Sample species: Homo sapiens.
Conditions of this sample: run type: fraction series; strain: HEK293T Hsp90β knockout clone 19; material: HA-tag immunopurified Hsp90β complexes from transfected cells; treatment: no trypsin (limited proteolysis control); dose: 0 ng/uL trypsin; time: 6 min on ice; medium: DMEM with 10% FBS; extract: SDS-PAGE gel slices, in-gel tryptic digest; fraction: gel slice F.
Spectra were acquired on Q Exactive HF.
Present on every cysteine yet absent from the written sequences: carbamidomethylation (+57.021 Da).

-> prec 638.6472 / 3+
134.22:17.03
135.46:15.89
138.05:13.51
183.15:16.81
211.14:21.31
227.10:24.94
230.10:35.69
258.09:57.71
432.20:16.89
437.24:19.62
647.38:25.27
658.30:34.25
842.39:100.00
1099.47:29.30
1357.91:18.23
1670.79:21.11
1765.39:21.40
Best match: unidentified
Neutral mass: 1912.920 Da